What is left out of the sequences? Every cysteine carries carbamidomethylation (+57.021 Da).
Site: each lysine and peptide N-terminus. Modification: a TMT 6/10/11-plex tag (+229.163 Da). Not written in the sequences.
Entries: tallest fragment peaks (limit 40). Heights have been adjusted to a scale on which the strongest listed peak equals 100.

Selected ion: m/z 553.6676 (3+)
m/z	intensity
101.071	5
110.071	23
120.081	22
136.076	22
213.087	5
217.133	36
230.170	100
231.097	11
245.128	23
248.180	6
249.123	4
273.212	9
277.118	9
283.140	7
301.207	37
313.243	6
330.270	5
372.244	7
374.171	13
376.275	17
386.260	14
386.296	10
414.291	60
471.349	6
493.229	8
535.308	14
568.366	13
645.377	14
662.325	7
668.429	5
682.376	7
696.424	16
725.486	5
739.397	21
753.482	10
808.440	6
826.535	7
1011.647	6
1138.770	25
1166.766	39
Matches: {"ALPGQLKPFET": 0.99}
Formula: C72[13C]8H129N15[15N]2O20
Calculated mass: 1657.9809 Da
Bond coverage: 5 of 10
Organism: Homo sapiens
Neutral mass: 1657.981 Da
Specificity: one end was not made by the enzyme
Identified fragments: 101.071 imm Q | 120.081 imm F | 230.170 tag ion | 231.097 y2-H2O | 273.212 a1 | 283.140 PGQ internal | 301.207 b1 | 374.171 PFE internal | 386.296 a2 | 414.291 b2 | 493.229 y4 | 568.366 b4 | 668.429 a5 | 696.424 b5 | 753.482 PGQLK internal | 1138.770 a7 | 1166.766 b7

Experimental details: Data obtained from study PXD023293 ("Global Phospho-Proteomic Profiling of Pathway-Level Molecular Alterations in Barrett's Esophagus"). Species of origin: Homo sapiens. Sample details: material: esophageal biopsy; multiplexed: Barrett's esophagus, paired adjacent normal and non-Barrett's control biopsies. The digestion used trypsin. Note that the instrument was Q Exactive HF-X. Fragment m/z values are singly charged equivalents where a charge could be assigned, and as recorded otherwise.